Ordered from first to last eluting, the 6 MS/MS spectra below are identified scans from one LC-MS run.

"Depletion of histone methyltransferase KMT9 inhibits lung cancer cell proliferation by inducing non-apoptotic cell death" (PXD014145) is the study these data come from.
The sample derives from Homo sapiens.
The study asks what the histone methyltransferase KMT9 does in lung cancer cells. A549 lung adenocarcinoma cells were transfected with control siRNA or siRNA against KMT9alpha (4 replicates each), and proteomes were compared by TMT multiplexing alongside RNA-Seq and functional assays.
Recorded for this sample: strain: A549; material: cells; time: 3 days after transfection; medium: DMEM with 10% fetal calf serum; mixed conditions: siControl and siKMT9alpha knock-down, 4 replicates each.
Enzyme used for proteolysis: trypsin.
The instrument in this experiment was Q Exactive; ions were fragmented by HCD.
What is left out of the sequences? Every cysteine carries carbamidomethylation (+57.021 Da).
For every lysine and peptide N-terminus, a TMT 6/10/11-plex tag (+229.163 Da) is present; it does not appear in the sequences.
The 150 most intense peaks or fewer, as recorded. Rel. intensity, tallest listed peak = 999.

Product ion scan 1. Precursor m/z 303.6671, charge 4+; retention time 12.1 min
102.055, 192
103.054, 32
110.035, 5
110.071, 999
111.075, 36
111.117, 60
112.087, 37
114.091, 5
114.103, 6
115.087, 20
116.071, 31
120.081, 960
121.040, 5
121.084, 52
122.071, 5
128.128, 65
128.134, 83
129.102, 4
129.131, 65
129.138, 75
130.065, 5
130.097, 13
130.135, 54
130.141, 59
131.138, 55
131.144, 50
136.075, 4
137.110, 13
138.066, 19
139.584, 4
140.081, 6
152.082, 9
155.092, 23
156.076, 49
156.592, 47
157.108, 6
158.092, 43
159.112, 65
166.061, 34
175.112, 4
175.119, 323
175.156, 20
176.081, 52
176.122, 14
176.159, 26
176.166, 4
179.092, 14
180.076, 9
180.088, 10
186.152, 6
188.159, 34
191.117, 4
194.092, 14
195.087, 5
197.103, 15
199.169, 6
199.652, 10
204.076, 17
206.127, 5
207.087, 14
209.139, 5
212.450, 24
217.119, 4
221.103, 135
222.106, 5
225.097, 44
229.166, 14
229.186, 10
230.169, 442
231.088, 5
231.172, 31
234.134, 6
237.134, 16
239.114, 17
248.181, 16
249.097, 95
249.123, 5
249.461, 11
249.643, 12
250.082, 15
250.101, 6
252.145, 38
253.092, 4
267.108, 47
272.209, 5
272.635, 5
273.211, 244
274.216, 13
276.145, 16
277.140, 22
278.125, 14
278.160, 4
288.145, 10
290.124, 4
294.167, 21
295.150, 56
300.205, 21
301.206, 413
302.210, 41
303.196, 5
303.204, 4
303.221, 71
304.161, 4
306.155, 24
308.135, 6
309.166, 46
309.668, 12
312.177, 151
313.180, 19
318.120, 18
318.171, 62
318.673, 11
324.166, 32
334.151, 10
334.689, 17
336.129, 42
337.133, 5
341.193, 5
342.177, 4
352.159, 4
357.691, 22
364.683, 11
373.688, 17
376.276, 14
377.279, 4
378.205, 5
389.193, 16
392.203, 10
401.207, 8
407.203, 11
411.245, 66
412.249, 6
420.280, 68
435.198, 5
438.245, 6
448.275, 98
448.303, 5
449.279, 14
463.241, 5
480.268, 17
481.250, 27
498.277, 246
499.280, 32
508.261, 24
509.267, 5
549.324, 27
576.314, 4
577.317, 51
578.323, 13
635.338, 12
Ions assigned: [(102.055, "imm. E"), (110.071, "imm. H"), (111.075, "imm. H isotope"), (112.087, "imm. R-NH3"), (120.081, "imm. F"), (121.084, "imm. F isotope"), (128.128, "reporter"), (128.134, "reporter"), (129.131, "reporter"), (129.138, "reporter"), (130.135, "reporter"), (130.141, "reporter"), (131.138, "reporter"), (131.144, "reporter"), (156.592, "y(2)^2+"), (157.108, "y(1)-H2O"), (158.092, "y(1)-NH3"), (175.119, "y(1)"), (176.122, "y(1) isotope"), (197.103, "internal HS-CO"), (206.127, "y(3)^2+"), (207.087, "internal HS-H2O"), (209.139, "internal VH-CO"), (212.450, "y(5)^3+"), (225.097, "internal HS"), (230.169, "cleaved tag"), (231.172, "cleaved tag isotope"), (237.134, "internal VH"), (239.114, "internal EH-CO"), (249.097, "internal EH-H2O"), (249.643, "y(4)^2+"), (267.108, "internal EH"), (273.211, "a(1)"), (274.216, "a(1) isotope"), (294.167, "y(2)-H2O"), (295.150, "y(2)-NH3"), (301.206, "b(1)"), (302.210, "b(1) isotope"), (306.155, "internal HSV-H2O"), (309.166, "y(5)-H2O^2+"), (309.668, "y(5)-H2O^2+ isotope"), (312.177, "y(2)"), (313.180, "y(2) isotope"), (318.171, "y(5)^2+"), (318.673, "y(5)^2+ isotope"), (324.166, "internal HSV"), (357.691, "b(4)^2+"), (373.688, "y(6)-H2O^2+"), (392.203, "b(5)-H2O^2+"), (401.207, "b(5)^2+"), (411.245, "y(3)"), (412.249, "y(3) isotope"), (420.280, "a(2)"), (448.275, "b(2)"), (449.279, "b(2) isotope"), (480.268, "y(4)-H2O"), (481.250, "y(4)-NH3"), (498.277, "y(4)"), (499.280, "y(4) isotope"), (549.324, "a(3)"), (577.317, "b(3)"), (578.323, "b(3) isotope"), (635.338, "y(5)")]
First choice: AFEHSVHR (0.99)
Explained intensity: 81% | Cleavages seen: 7 of 7 | Taxon: Homo sapiens | Order not shown by the fragments: none

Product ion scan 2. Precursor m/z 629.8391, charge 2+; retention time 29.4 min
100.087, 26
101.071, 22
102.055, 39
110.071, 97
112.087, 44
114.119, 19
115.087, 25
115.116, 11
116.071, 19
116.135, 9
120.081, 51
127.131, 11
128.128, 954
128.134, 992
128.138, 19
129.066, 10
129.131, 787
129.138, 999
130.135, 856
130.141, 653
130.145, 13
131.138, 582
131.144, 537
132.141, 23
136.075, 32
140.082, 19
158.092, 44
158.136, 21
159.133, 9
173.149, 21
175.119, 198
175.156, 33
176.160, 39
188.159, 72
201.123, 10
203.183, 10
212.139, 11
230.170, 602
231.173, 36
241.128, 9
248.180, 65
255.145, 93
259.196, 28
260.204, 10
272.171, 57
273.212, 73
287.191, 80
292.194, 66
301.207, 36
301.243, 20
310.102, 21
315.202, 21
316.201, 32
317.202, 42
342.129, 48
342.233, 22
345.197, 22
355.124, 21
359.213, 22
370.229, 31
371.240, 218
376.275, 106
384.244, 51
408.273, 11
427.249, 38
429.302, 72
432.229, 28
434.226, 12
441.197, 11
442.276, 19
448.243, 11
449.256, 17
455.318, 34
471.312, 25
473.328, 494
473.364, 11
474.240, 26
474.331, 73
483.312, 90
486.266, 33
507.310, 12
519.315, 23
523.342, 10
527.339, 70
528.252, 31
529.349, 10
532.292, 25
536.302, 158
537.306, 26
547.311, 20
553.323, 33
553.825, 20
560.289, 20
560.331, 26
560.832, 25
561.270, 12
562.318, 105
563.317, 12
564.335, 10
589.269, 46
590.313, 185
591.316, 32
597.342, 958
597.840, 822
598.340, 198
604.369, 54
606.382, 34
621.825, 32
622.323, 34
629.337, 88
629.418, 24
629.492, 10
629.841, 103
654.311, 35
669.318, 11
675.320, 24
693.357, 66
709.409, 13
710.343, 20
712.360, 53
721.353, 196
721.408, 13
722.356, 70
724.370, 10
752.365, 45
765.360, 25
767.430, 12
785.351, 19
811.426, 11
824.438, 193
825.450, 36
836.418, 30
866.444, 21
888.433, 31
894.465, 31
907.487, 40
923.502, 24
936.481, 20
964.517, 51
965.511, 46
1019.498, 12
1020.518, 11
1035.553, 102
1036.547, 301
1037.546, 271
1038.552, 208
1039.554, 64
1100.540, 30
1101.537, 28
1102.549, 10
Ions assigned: [(102.055, "imm. E"), (112.087, "imm. R-NH3"), (127.131, "reporter"), (128.128, "reporter"), (128.134, "reporter"), (128.138, "reporter"), (129.131, "reporter"), (129.138, "reporter"), (130.135, "reporter"), (130.141, "reporter"), (130.145, "reporter"), (131.138, "reporter"), (131.144, "reporter"), (132.141, "reporter isotope"), (158.092, "y(1)-NH3"), (175.119, "y(1)"), (230.170, "cleaved tag"), (231.173, "cleaved tag isotope"), (255.145, "y(2)-NH3"), (272.171, "y(2)"), (273.212, "a(1)"), (301.207, "b(1)"), (371.240, "y(3)"), (384.244, "b(2)-CH4SO"), (448.243, "b(2)"), (483.312, "b(3)-CH4SO"), (486.266, "y(4)"), (519.315, "a(3)"), (547.311, "b(3)"), (597.840, "prec-CH4SO^2+"), (598.340, "prec-CH4SO^2+ isotope"), (629.841, "prec^2+"), (709.409, "b(5)-CH4SO"), (712.360, "y(6)"), (811.426, "y(7)"), (824.438, "b(6)-CH4SO"), (888.433, "b(6)"), (894.465, "y(8)-CH4SO"), (923.502, "b(7)-CH4SO")]
First choice: AM(+15.99)VPEDVPR (0.90)
Explained intensity: 61% | Cleavages seen: 7 of 8 | Taxon: Homo sapiens | Order not shown by the fragments: P4-E5

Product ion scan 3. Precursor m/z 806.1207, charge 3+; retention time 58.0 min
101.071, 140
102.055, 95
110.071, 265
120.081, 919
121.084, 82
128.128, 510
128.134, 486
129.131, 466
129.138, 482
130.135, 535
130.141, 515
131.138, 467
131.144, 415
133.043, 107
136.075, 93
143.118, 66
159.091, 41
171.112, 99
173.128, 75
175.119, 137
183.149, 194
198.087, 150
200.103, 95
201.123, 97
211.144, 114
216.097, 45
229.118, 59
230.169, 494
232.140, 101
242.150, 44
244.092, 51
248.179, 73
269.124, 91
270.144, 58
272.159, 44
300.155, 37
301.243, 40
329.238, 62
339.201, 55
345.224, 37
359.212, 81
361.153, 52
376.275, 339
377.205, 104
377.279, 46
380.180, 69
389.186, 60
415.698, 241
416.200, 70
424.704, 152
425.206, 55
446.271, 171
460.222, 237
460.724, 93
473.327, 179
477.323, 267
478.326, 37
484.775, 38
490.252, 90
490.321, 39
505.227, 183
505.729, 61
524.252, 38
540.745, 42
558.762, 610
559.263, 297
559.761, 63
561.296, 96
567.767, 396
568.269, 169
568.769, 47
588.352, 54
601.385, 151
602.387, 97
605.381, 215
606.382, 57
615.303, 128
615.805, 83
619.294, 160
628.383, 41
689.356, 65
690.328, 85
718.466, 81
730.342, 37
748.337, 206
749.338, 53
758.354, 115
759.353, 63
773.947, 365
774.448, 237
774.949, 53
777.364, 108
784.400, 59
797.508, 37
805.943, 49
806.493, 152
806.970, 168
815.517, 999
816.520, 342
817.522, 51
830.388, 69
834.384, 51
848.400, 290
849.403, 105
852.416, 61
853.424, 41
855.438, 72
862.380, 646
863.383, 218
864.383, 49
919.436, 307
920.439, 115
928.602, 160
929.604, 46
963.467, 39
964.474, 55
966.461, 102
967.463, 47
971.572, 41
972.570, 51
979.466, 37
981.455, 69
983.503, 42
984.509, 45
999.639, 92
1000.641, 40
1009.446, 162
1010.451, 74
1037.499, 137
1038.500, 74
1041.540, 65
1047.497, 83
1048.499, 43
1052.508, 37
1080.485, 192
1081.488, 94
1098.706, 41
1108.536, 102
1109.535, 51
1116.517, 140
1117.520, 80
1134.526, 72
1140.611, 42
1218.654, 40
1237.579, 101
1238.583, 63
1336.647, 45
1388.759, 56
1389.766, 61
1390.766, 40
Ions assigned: [(101.071, "imm. Q"), (102.055, "imm. E"), (128.128, "reporter"), (128.134, "reporter"), (129.131, "reporter"), (129.138, "reporter"), (130.135, "reporter"), (130.141, "reporter"), (131.138, "reporter"), (131.144, "reporter"), (230.169, "cleaved tag"), (242.150, "internal AVA"), (272.159, "internal SLA"), (339.201, "internal PLQ"), (376.275, "y(1)"), (377.205, "b(1)"), (377.279, "y(1) isotope"), (477.323, "y(2)"), (478.326, "y(2) isotope"), (588.352, "y(3)-NH3"), (605.381, "y(3)"), (606.382, "y(3) isotope"), (690.328, "b(4)"), (718.466, "y(4)"), (777.364, "b(5)"), (784.400, "b(6)-CH4SO"), (797.508, "y(5)-H2O"), (815.517, "y(5)"), (816.520, "y(5) isotope"), (817.522, "y(5) 2nd isotope"), (830.388, "b(6)-H2O"), (848.400, "b(6)"), (849.403, "b(6) isotope"), (855.438, "b(7)-CH4SO"), (919.436, "b(7)"), (920.439, "b(7) isotope"), (928.602, "y(6)"), (929.604, "y(6) isotope"), (983.503, "b(8)-CH4SO"), (984.509, "b(8)-CH4SO isotope"), (999.639, "y(7)"), (1000.641, "y(7) isotope"), (1047.497, "b(8)"), (1048.499, "b(8) isotope"), (1098.706, "y(8)"), (1116.517, "b(9)-H2O"), (1117.520, "b(9)-H2O isotope"), (1134.526, "b(9)")]
First choice: M(+15.99)PSESAAQSLAVALPLQTK (0.99)
Explained intensity: 44% | Cleavages seen: 15 of 18 | Taxon: Homo sapiens | Order not shown by the fragments: P2-E4, L10-A11

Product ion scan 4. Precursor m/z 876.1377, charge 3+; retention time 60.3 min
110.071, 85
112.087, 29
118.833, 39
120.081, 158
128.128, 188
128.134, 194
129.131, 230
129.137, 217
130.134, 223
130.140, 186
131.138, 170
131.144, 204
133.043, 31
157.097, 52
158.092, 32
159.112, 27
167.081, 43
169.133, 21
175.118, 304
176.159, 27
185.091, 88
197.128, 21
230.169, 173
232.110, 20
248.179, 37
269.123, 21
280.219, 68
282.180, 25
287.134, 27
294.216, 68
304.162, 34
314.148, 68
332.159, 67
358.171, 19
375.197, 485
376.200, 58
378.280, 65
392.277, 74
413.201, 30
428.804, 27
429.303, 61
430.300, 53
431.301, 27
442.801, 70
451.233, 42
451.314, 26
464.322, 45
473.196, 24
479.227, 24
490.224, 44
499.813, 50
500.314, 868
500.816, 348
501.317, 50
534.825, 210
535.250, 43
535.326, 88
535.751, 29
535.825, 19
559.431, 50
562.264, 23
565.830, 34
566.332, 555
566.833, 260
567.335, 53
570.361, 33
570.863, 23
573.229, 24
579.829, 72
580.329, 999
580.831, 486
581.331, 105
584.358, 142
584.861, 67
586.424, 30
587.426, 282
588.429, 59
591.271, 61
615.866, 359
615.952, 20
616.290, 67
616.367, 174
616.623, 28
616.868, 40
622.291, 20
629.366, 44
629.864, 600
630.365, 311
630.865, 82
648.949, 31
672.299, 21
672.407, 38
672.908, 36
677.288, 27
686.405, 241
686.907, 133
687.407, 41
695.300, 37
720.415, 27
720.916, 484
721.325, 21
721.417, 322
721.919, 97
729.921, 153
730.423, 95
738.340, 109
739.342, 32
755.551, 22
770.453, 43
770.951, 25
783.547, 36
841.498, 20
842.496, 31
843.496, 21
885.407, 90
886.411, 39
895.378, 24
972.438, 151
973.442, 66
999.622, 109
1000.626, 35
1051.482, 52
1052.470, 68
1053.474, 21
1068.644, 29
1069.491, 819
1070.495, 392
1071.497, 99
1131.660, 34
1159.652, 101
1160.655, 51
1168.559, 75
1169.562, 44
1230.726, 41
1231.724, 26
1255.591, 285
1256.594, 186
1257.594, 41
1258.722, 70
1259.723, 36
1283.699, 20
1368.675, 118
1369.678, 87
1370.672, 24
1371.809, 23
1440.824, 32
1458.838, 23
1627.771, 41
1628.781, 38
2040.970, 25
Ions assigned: [(112.087, "imm. R-NH3"), (120.081, "imm. F"), (128.128, "reporter"), (128.134, "reporter"), (129.131, "reporter"), (129.137, "reporter"), (130.134, "reporter"), (130.140, "reporter"), (131.138, "reporter"), (131.144, "reporter"), (133.043, "imm. C(cam)"), (157.097, "internal PS-CO"), (158.092, "y(1)-NH3"), (167.081, "internal PS-H2O"), (169.133, "internal PV-CO"), (175.118, "y(1)"), (185.091, "internal PS"), (197.128, "internal PV"), (230.169, "cleaved tag"), (287.134, "y(2)-NH3"), (294.216, "b(1)^2+"), (304.162, "y(2)"), (314.148, "internal PSF-H2O"), (332.159, "internal PSF"), (358.171, "y(3)-NH3"), (375.197, "y(3)"), (376.200, "y(3) isotope"), (392.277, "b(3)^2+"), (413.201, "internal PVTD"), (442.801, "b(4)^2+"), (473.196, "y(4)-NH3"), (479.227, "internal PSFF"), (490.224, "y(4)"), (500.314, "b(5)^2+"), (500.816, "b(5)^2+ isotope"), (501.317, "b(5)^2+ 2nd isotope"), (535.250, "y(9)^2+"), (535.751, "y(9)^2+ isotope"), (559.431, "a(1)"), (573.229, "internal PVTDC"), (580.329, "b(6)^2+"), (580.831, "b(6)^2+ isotope"), (581.331, "b(6)^2+ 2nd isotope"), (587.426, "b(1)"), (588.429, "b(1) isotope"), (591.271, "y(5)"), (629.864, "b(7)^2+"), (630.365, "b(7)^2+ isotope"), (630.865, "b(7)^2+ 2nd isotope"), (672.299, "internal PVTDCV"), (686.405, "b(8)^2+"), (686.907, "b(8)^2+ isotope"), (687.407, "b(8)^2+ 2nd isotope"), (695.300, "internal PSFFTD"), (720.916, "b(9)-H2O^2+"), (721.417, "b(9)-H2O^2+ isotope"), (721.919, "b(9)-H2O^2+ 2nd isotope"), (729.921, "b(9)^2+"), (730.423, "b(9)^2+ isotope"), (738.340, "y(6)"), (739.342, "y(6) isotope"), (755.551, "a(3)"), (770.453, "b(10)-H2O^2+"), (770.951, "b(10)-H2O^2+ isotope"), (783.547, "b(3)"), (885.407, "y(7)"), (886.411, "y(7) isotope"), (972.438, "y(8)"), (973.442, "y(8) isotope"), (999.622, "b(5)"), (1000.626, "b(5) isotope"), (1051.482, "y(9)-H2O"), (1052.470, "y(9)-NH3"), (1053.474, "y(9)-NH3 isotope"), (1069.491, "y(9)"), (1070.495, "y(9) isotope"), (1071.497, "y(9) 2nd isotope"), (1131.660, "a(6)"), (1159.652, "b(6)"), (1160.655, "b(6) isotope"), (1168.559, "y(10)"), (1169.562, "y(10) isotope"), (1230.726, "a(7)"), (1231.724, "a(7) isotope"), (1255.591, "y(11)"), (1256.594, "y(11) isotope"), (1257.594, "y(11) 2nd isotope"), (1258.722, "b(7)"), (1259.723, "b(7) isotope"), (1368.675, "y(12)"), (1369.678, "y(12) isotope"), (1370.672, "y(12) 2nd isotope"), (1371.809, "b(8)"), (1440.824, "b(9)-H2O"), (1458.838, "b(9)"), (1627.771, "y(14)"), (1628.781, "y(14) isotope")]
First choice: KPVTDCVISVPSFFTDAER (0.99)
Explained intensity: 79% | Cleavages seen: 17 of 18 | Taxon: Homo sapiens | Order not shown by the fragments: P2-V3

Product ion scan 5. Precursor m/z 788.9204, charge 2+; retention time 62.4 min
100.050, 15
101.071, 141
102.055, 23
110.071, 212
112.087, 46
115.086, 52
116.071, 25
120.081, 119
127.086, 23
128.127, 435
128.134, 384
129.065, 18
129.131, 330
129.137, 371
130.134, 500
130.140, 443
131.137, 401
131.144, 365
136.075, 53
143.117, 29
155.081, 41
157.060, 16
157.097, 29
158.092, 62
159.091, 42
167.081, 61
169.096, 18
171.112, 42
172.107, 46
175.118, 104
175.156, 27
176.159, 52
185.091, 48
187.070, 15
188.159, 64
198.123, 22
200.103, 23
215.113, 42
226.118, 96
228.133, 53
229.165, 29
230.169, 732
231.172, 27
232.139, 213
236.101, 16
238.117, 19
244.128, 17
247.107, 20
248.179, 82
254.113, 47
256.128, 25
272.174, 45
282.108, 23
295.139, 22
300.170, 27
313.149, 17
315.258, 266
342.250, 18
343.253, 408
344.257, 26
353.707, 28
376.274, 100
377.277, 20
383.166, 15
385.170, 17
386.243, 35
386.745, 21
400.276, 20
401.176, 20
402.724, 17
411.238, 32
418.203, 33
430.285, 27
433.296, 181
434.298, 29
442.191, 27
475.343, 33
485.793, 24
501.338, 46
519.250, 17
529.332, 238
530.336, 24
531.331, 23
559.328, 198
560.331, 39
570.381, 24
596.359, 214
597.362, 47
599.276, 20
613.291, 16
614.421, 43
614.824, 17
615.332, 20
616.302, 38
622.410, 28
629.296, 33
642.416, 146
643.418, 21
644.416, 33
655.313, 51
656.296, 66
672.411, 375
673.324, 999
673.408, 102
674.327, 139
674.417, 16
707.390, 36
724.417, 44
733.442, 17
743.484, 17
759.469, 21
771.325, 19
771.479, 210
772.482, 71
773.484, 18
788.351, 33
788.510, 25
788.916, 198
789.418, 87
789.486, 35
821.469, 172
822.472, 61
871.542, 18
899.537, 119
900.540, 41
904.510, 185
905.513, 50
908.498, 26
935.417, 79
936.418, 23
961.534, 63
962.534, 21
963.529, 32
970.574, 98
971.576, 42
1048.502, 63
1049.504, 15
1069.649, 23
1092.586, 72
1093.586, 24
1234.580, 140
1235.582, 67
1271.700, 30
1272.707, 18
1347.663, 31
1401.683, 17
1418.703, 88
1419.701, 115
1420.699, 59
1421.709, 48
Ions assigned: [(102.055, "imm. E"), (112.087, "imm. R-NH3"), (120.081, "imm. F"), (127.086, "internal GP-CO"), (128.127, "reporter"), (128.134, "reporter"), (129.131, "reporter"), (129.137, "reporter"), (130.134, "reporter"), (130.140, "reporter"), (131.137, "reporter"), (131.144, "reporter"), (155.081, "internal GP"), (158.092, "y(1)-NH3"), (159.091, "imm. W"), (175.118, "y(1)"), (187.070, "internal GE"), (215.113, "y(2)-NH3"), (230.169, "cleaved tag"), (231.172, "cleaved tag isotope"), (232.139, "y(2)"), (238.117, "internal GPT-H2O"), (256.128, "internal GPT"), (272.174, "internal WI-CO"), (300.170, "internal WI"), (313.149, "internal GPTG"), (315.258, "a(1)"), (343.253, "b(1)"), (344.257, "b(1) isotope"), (385.170, "internal PTGE"), (401.176, "y(4)-NH3"), (418.203, "y(4)"), (442.191, "internal PTGEG"), (501.338, "a(2)"), (519.250, "y(5)"), (529.332, "b(2)"), (530.336, "b(2) isotope"), (599.276, "y(6)-NH3"), (614.421, "a(3)"), (616.302, "y(6)"), (642.416, "b(3)"), (643.418, "b(3) isotope"), (655.313, "y(7)-H2O"), (656.296, "y(7)-NH3"), (673.324, "y(7)"), (674.327, "y(7) isotope"), (771.325, "y(8)-NH3"), (771.479, "b(4)-H2O"), (772.482, "b(4)-H2O isotope"), (773.484, "b(4)-H2O 2nd isotope"), (788.916, "prec^2+"), (789.418, "prec^2+ isotope"), (904.510, "b(5)"), (905.513, "b(5) isotope"), (935.417, "y(9)"), (936.418, "y(9) isotope"), (961.534, "b(6)"), (962.534, "b(6) isotope"), (1048.502, "y(10)"), (1049.504, "y(10) isotope"), (1234.580, "y(11)"), (1235.582, "y(11) isotope")]
First choice: IWIFDGPTGEGR (0.99)
Explained intensity: 66% | Cleavages seen: 9 of 11 | Taxon: Homo sapiens | Order not shown by the fragments: F4-D5, G9-E10

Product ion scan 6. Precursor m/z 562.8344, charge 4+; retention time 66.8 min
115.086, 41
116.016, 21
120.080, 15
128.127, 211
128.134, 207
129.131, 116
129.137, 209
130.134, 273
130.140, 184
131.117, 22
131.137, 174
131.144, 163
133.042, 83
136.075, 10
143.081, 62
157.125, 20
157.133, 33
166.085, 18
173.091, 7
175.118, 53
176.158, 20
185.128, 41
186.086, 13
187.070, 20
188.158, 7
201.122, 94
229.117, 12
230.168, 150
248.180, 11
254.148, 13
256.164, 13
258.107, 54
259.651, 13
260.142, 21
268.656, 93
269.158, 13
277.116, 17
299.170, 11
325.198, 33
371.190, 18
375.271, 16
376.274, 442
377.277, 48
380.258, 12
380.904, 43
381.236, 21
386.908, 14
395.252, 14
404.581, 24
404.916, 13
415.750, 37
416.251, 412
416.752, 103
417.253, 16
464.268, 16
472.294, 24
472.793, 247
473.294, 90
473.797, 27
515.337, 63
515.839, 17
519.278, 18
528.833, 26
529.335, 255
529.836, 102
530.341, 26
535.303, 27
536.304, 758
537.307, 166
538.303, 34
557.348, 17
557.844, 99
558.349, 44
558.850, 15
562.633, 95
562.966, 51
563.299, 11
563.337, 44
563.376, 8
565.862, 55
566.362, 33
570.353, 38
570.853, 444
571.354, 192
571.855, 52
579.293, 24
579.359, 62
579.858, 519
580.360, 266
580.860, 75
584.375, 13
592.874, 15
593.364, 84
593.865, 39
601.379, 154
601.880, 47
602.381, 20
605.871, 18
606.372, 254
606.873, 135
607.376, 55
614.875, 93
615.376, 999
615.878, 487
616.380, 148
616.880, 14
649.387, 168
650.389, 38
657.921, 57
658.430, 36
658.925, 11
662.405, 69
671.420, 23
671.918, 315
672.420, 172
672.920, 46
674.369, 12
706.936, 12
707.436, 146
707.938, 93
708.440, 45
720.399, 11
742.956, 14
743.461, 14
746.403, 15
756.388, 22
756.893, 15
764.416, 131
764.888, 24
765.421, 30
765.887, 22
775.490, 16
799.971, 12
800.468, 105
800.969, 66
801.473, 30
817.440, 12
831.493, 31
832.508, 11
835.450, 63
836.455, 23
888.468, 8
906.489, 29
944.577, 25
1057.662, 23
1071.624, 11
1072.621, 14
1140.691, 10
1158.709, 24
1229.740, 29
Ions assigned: [(115.086, "internal AA-CO"), (128.127, "reporter"), (128.134, "reporter"), (129.131, "reporter"), (129.137, "reporter"), (130.134, "reporter"), (130.140, "reporter"), (131.137, "reporter"), (131.144, "reporter"), (133.042, "imm. C(cam)"), (143.081, "internal AA"), (157.133, "internal AI-CO"), (173.091, "internal TA"), (185.128, "internal AI"), (187.070, "internal AD"), (201.122, "internal DI-CO"), (229.117, "internal DI"), (230.168, "cleaved tag"), (256.164, "internal AIA"), (258.107, "internal AAD"), (260.142, "y(2)-NH3^2+"), (268.656, "y(2)^2+"), (269.158, "y(2)^2+ isotope"), (325.198, "y(3)^2+"), (371.190, "internal IAAD"), (376.274, "y(1)"), (377.277, "y(1) isotope"), (416.251, "b(3)^2+"), (416.752, "b(3)^2+ isotope"), (417.253, "b(3)^2+ 2nd isotope"), (472.793, "b(4)^2+"), (473.294, "b(4)^2+ isotope"), (473.797, "b(4)^2+ 2nd isotope"), (519.278, "y(2)-NH3"), (529.335, "b(5)^2+"), (529.836, "b(5)^2+ isotope"), (530.341, "b(5)^2+ 2nd isotope"), (536.304, "y(2)"), (537.307, "y(2) isotope"), (570.853, "b(6)-H2O^2+"), (571.354, "b(6)-H2O^2+ isotope"), (571.855, "b(6)-H2O^2+ 2nd isotope"), (579.858, "b(6)^2+"), (580.360, "b(6)^2+ isotope"), (580.860, "b(6)^2+ 2nd isotope"), (606.372, "b(7)-H2O^2+"), (606.873, "b(7)-H2O^2+ isotope"), (607.376, "b(7)-H2O^2+ 2nd isotope"), (615.376, "b(7)^2+"), (615.878, "b(7)^2+ isotope"), (616.380, "b(7)^2+ 2nd isotope"), (616.880, "b(7)^2+ 3rd isotope"), (649.387, "y(3)"), (650.389, "y(3) isotope"), (671.918, "b(8)^2+"), (672.420, "b(8)^2+ isotope"), (672.920, "b(8)^2+ 2nd isotope"), (707.436, "b(9)^2+"), (707.938, "b(9)^2+ isotope"), (708.440, "b(9)^2+ 2nd isotope"), (742.956, "b(10)^2+"), (743.461, "b(10)^2+ isotope"), (746.403, "y(4)-H2O"), (764.416, "y(4)"), (765.421, "y(4) isotope"), (800.468, "b(11)^2+"), (800.969, "b(11)^2+ isotope"), (801.473, "b(11)^2+ 2nd isotope"), (817.440, "y(5)-H2O"), (831.493, "b(3)"), (835.450, "y(5)"), (836.455, "y(5) isotope"), (906.489, "y(6)"), (944.577, "b(4)"), (1057.662, "b(5)"), (1140.691, "b(6)-H2O"), (1158.709, "b(6)"), (1229.740, "b(7)")]
First choice: EKDILTAIAADLCK (0.99)
Explained intensity: 83% | Cleavages seen: 11 of 13 | Taxon: Homo sapiens | Order not shown by the fragments: E1-D3